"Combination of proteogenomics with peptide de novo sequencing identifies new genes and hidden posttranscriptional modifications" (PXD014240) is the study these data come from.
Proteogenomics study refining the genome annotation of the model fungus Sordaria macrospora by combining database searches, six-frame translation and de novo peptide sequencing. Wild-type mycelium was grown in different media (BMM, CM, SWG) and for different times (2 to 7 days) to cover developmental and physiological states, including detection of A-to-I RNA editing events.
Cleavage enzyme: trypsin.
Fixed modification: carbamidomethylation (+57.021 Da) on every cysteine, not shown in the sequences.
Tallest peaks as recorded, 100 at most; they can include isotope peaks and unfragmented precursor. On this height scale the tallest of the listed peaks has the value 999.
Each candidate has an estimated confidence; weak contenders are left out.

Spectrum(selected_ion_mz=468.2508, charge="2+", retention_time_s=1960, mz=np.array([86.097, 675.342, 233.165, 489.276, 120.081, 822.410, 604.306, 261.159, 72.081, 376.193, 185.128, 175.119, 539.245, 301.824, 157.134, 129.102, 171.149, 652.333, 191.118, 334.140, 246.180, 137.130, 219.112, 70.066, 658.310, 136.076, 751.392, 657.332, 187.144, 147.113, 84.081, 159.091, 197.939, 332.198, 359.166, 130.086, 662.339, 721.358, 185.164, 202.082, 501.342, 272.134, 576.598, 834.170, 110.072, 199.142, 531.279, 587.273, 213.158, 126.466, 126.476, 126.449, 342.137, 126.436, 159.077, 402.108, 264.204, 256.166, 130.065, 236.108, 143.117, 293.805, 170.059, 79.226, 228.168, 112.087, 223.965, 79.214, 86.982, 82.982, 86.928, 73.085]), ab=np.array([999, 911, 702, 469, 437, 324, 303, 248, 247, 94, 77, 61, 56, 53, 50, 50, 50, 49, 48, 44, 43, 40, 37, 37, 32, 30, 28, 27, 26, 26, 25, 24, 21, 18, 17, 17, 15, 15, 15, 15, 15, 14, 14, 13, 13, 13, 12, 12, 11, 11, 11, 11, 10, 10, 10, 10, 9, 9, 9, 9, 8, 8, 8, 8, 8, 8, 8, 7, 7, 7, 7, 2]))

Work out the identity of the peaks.
86.097 (Imm-L/I), 675.342 (y6), 233.165 (a2), 489.276 (y4), 120.081 (Imm-F), 822.410 (y7), 604.306 (y5), 261.159 (b2), 376.193 (y3), 175.119 (y1), 191.118 (internal-FA-CO), 334.140 (internal-FAD), 219.112 (internal-FA), 658.310 (y6-NH3), 657.332 (y6-H2O), 332.198 (b3), 359.166 (y3-NH3), 202.082 (internal-SN), 272.134 (y2-NH3), 587.273 (y5-NH3), 112.087 (Imm-R-NH3)

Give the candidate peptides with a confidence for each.
IFADLSNR (confidence 0.99)

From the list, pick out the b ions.
b2 and b3.

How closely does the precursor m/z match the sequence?
Error -0.2 ppm vs. calculated m/z 468.2509.